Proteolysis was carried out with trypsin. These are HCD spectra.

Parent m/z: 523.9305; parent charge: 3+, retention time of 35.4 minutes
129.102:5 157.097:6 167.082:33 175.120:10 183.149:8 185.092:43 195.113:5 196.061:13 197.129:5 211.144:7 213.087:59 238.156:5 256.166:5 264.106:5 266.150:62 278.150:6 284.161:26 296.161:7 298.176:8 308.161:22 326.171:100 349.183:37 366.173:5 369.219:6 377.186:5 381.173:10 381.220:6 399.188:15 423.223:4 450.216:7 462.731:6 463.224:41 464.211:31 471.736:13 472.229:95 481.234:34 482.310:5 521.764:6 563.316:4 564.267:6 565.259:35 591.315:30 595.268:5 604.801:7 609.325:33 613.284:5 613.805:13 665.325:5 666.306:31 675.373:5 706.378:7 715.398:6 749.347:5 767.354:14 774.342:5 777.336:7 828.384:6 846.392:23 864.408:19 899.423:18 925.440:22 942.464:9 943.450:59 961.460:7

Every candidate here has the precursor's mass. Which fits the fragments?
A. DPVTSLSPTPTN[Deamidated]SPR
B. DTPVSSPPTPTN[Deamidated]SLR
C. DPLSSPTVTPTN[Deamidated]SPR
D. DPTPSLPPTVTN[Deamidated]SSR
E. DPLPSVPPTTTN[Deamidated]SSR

Candidate E: DPLPSVPPTTTN[Deamidated]SSR. Matching b and y ions: 2 for A, 3 for B, 3 for C, 5 for D and 14 for E.

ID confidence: 0.99
Ions assigned:
- 175.120: y1
- 183.149: internal PL-CO
- 185.092: a2
- 195.113: internal PP
- 197.129: internal VP
- 211.144: internal PL
- 213.087: b2
- 266.150: internal PSV-H2O
- 278.150: internal PPT-H2O
- 284.161: internal PSV
- 296.161: internal PPT
- 298.176: a3
- 308.161: b3-H2O
- 326.171: b3
- 349.183: y3
- 423.223: b4
- 464.211: y4
- 472.229: y9-H2O^2
- 481.234: y9^2
- 521.764: y10-H2O^2
- 565.259: y5
- 591.315: b6-H2O
- 609.325: b6
- 613.284: internal PPTTTN[Deamidated]
- 613.805: y12-H2O^2
- 666.306: y6
- 706.378: b7
- 749.347: y7-H2O
- 767.354: y7
- 846.392: y8-H2O
- 864.408: y8
- 943.450: y9-H2O
- 961.460: y9